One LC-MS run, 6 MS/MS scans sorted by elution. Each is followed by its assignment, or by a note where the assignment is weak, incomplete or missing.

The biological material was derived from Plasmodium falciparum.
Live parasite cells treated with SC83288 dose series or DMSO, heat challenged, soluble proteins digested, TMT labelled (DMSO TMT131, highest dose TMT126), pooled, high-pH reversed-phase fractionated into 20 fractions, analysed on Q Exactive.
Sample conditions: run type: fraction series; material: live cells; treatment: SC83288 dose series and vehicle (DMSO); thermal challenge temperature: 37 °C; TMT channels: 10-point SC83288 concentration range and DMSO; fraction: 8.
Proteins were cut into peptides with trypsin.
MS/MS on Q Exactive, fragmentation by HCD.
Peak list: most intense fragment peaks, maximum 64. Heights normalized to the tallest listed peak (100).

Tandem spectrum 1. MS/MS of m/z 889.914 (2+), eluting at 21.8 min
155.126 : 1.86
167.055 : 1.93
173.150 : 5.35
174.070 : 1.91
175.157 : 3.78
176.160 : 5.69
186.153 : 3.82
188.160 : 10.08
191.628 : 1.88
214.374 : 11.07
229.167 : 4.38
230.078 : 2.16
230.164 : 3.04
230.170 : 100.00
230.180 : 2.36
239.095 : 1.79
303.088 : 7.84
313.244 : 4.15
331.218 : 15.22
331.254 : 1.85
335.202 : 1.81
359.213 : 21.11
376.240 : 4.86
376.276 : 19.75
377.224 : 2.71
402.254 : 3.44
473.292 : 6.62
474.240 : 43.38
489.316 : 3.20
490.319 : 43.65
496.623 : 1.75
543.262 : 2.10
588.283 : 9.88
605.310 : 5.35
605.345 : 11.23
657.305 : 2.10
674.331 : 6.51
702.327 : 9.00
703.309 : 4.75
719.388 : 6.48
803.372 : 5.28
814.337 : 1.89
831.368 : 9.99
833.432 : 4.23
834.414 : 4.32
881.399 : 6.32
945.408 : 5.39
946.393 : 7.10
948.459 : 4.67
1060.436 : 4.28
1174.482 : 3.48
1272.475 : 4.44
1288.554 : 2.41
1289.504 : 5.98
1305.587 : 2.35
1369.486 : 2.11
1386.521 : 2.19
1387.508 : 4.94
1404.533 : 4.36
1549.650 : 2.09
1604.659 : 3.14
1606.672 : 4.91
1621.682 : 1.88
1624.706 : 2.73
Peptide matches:
1) (tmt)-EDNNEN(deam)NNDNK(tmt) - tentative
2) (tmt)-EDNNENN(deam)NDNK(tmt) - tentative
The site of the modification is ambiguous.
From protein: threonine--tRNA ligase (PF3D7_1126000, Q8IIA4)
Organism: Plasmodium falciparum
Fragment ions (top candidate): 376.276 [y1], 490.319 [y2], 605.345 [y3], 719.388 [y4], 833.432 [y5], 948.459 [y6], 1305.587 [y9], 359.213 [b1], 474.240 [b2], 588.283 [b3], 702.327 [b4], 831.368 [b5], 946.393 [b6], 1060.436 [b7], 1174.482 [b8], 1289.504 [b9], 473.292 [y2-NH3], 1288.554 [y9-NH3], 814.337 [b5-NH3], 1272.475 [b9-NH3], 1386.521 [b10-NH3], 331.218 [a1], 674.331 [a4], 803.372 [a5], 881.399 [precursor-NH3^2+], 230.078 [internal DN], 230.170 [intact tag]

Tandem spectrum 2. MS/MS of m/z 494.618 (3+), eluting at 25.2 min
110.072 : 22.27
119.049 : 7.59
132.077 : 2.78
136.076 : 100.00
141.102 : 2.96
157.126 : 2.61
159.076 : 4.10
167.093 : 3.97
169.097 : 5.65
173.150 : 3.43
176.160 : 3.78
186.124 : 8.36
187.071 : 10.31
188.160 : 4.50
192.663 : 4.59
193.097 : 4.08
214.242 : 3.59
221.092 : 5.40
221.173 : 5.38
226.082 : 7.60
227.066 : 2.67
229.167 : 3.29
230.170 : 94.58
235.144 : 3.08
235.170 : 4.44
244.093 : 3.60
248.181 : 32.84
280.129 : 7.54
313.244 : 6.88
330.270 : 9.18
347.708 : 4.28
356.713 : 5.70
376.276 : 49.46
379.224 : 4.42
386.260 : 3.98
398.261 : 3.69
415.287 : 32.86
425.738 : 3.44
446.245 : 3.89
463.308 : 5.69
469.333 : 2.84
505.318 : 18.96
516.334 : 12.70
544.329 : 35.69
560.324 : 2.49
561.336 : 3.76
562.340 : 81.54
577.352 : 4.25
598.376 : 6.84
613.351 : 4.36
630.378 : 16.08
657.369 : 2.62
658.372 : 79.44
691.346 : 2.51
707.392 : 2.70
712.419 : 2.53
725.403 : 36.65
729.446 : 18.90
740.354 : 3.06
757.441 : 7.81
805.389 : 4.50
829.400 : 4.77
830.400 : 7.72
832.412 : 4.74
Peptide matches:
1) K(tmt)GENVYGEK(tmt) - good
Modifications: a TMT 6/10/11-plex tag on K1 and a TMT 6/10/11-plex tag on K9
Matched intensity: 74%
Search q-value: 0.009
From protein: Ribonucleotide reductase small subunit (Q6BBQ6)
Organism: Plasmodium falciparum
Fragment ions: 376.276 [y1], 505.318 [y2], 562.340 [y3], 725.403 [y4], 415.287 [b2], 544.329 [b3], 658.372 [b4], 757.441 [b5], 379.224 [b5^2+], 707.392 [y4-H2O], 398.261 [b2-NH3], 330.270 [a1], 516.334 [a3], 630.378 [a4], 729.446 [a5], 159.076 [internal GE-CO], 187.071 [internal GE], 193.097 [internal YG-CO], 221.092 [internal YG], 226.082 [internal EN-H2O], 244.093 [internal EN], 136.076 [imm Y], 230.170 [intact tag]

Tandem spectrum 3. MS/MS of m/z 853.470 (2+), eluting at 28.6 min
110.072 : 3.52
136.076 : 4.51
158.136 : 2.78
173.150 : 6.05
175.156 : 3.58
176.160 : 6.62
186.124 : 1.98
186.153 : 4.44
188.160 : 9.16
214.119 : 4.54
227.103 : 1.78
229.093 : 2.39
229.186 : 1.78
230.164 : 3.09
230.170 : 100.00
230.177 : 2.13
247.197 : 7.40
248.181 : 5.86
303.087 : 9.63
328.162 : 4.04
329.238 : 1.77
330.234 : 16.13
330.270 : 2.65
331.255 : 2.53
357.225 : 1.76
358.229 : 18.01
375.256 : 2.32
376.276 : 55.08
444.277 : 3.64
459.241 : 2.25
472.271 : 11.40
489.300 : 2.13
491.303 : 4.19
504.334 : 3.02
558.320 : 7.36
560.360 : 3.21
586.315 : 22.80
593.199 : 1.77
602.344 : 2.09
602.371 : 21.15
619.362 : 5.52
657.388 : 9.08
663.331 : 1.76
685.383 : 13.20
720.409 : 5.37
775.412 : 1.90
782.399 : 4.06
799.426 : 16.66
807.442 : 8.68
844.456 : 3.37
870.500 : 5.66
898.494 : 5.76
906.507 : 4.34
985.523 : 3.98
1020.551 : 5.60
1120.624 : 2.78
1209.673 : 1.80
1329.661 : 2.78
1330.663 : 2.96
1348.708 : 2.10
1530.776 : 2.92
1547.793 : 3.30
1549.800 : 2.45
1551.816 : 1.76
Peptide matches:
1) (tmt)-QNNVNVSTQDK(tmt) with an M+1 precursor - firm
Modifications: a TMT 6/10/11-plex tag on the N-terminus and a TMT 6/10/11-plex tag on K11
Matched intensity: 71%
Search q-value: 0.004
From protein: Protein transport protein SEC7, putative (PF3D7_1442900, Q8IL42)
Organism: Plasmodium falciparum
Fragment ions: 376.276 [y1], 491.303 [y2], 619.362 [y3], 720.409 [y4], 807.442 [y5], 906.507 [y6], 1020.551 [y7], 358.229 [b1], 472.271 [b2], 586.315 [b3], 685.383 [b4], 799.426 [b5], 898.494 [b6], 985.523 [b7], 1329.661 [b10], 782.399 [b5-NH3], 330.234 [a1], 444.277 [a2], 558.320 [a3], 657.388 [a4], 870.500 [a6], 844.456 [precursor-NH3^2+], 186.124 [internal NV-CO], 214.119 [internal NV], 229.093 [internal NN], 328.162 [internal NNV], 230.170 [intact tag], 1330.663 [b10 13C]

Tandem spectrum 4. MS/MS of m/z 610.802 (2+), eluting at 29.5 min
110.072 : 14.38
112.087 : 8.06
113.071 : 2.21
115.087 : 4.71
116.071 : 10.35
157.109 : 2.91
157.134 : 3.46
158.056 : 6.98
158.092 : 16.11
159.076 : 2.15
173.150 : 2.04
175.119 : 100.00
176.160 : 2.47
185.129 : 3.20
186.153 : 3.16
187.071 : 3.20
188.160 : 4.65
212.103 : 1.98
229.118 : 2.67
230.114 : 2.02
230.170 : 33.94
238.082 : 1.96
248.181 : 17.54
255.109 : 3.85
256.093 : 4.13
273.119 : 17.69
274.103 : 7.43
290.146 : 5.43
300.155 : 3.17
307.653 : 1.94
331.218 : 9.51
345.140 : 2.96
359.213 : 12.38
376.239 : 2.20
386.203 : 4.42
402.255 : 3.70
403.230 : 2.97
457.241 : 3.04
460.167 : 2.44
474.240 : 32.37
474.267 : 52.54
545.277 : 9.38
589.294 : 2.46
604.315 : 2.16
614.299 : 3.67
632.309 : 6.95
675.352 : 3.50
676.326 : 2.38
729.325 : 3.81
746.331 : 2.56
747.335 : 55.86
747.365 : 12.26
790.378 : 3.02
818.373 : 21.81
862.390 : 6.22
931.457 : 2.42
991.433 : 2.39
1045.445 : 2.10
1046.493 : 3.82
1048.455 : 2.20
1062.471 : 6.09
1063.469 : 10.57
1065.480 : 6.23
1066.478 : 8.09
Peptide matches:
1) (tmt)-EN(deam)ASDALDR - firm
Modifications: a TMT 6/10/11-plex tag on the N-terminus and deamidation on N2
Matched intensity: 78%
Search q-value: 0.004
From protein: Glideosome-associated connector (PF3D7_1361800, A0A5K1K8J3)
Organism: Plasmodium falciparum
Fragment ions: 175.119 [y1], 290.146 [y2], 403.230 [y3], 474.267 [y4], 589.294 [y5], 676.326 [y6], 747.365 [y7], 862.390 [y8], 359.213 [b1], 474.240 [b2], 545.277 [b3], 632.309 [b4], 747.335 [b5], 818.373 [b6], 931.457 [b7], 1046.493 [b8], 157.109 [y1-H2O], 158.092 [y1-NH3], 273.119 [y2-NH3], 386.203 [y3-NH3], 457.241 [y4-NH3], 614.299 [b4-H2O], 729.325 [b5-H2O], 331.218 [a1], 604.315 [a4], 790.378 [a6], 157.134 [internal AL-CO], 159.076 [internal AS], 185.129 [internal AL], 187.071 [internal N(deam)A], 229.118 [internal LD], 256.093 [internal N(deam)AS-H2O], 274.103 [internal N(deam)AS], 300.155 [internal DAL], 345.140 [internal ASDA], 112.087 [imm R-NH3], 230.170 [intact tag]

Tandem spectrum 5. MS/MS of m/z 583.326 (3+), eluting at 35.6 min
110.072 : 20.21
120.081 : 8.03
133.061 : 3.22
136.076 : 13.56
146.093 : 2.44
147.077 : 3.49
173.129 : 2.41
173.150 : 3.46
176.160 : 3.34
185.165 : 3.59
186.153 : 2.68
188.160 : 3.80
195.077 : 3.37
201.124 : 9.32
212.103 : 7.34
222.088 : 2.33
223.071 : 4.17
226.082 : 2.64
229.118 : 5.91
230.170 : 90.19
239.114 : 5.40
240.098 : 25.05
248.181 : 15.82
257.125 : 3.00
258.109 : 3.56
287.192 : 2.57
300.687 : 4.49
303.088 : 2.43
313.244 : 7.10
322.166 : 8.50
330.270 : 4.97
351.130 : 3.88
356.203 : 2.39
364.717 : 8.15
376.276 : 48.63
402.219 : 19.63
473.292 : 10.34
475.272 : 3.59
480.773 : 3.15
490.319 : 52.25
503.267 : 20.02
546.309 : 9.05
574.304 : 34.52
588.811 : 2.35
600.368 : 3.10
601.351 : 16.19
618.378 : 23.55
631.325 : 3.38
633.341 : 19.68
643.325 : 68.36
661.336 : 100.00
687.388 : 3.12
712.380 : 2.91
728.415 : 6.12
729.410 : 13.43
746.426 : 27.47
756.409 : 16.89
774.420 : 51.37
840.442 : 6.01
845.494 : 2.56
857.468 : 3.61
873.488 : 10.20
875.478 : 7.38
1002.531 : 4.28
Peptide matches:
1) (tmt)-GDTASLVEQQNK(tmt) - firm
Modifications: a TMT 6/10/11-plex tag on the N-terminus and a TMT 6/10/11-plex tag on K12
Matched intensity: 80%
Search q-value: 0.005
From protein: Phosphoglycerate kinase (PGK, P27362)
Organism: Plasmodium falciparum
Fragment ions: 376.276 [y1], 490.319 [y2], 618.378 [y3], 875.478 [y5], 287.192 [b1], 402.219 [b2], 503.267 [b3], 574.304 [b4], 661.336 [b5], 774.420 [b6], 873.488 [b7], 1002.531 [b8], 473.292 [y2-NH3], 600.368 [y3-H2O], 601.351 [y3-NH3], 729.410 [y4-NH3], 857.468 [y5-H2O], 643.325 [b5-H2O], 756.409 [b6-H2O], 475.272 [a3], 546.309 [a4], 633.341 [a5], 746.426 [a6], 845.494 [a7], 173.129 [internal SL-CO], 201.124 [internal SL], 229.118 [internal VE], 240.098 [internal EQ-H2O], 257.125 [internal QQ], 258.109 [internal EQ], 230.170 [intact tag]

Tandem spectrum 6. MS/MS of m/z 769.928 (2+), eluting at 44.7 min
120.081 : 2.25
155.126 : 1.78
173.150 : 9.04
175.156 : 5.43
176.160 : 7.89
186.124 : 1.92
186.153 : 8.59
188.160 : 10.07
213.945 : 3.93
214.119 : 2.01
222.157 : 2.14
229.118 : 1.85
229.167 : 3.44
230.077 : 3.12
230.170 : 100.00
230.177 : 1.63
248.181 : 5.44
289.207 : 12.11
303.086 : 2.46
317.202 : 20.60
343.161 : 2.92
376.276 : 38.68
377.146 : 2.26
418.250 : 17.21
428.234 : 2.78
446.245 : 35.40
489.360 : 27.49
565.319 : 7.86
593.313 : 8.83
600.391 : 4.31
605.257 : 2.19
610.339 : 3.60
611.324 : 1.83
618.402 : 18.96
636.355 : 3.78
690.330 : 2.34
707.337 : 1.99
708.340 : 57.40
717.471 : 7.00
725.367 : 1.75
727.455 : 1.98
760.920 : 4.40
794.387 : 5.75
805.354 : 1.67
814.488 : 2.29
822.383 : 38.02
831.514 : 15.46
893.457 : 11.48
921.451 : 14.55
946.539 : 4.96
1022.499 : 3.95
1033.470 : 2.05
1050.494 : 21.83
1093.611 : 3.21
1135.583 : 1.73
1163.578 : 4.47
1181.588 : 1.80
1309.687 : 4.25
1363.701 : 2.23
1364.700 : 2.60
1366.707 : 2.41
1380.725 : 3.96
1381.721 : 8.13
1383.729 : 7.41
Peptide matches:
1) (tmt)-SEFDNVELK(tmt) - firm
Modifications: a TMT 6/10/11-plex tag on the N-terminus and a TMT 6/10/11-plex tag on K9
Matched intensity: 82%
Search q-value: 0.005
From protein: Plasmepsin III (PMIII, Q8IM15)
Organism: Plasmodium falciparum
Fragment ions: 376.276 [y1], 489.360 [y2], 618.402 [y3], 717.471 [y4], 831.514 [y5], 946.539 [y6], 1093.611 [y7], 317.202 [b1], 446.245 [b2], 593.313 [b3], 708.340 [b4], 822.383 [b5], 921.451 [b6], 1050.494 [b7], 1163.578 [b8], 600.391 [y3-H2O], 814.488 [y5-NH3], 428.234 [b2-H2O], 690.330 [b4-H2O], 805.354 [b5-NH3], 1033.470 [b7-NH3], 289.207 [a1], 418.250 [a2], 565.319 [a3], 794.387 [a5], 893.457 [a6], 1022.499 [a7], 1135.583 [a8], 760.920 [precursor-H2O^2+], 186.124 [internal NV-CO], 214.119 [internal NV], 229.118 [internal VE], 230.077 [internal DN], 343.161 [internal NVE], 377.146 [internal FDN], 120.081 [imm F], 230.170 [intact tag]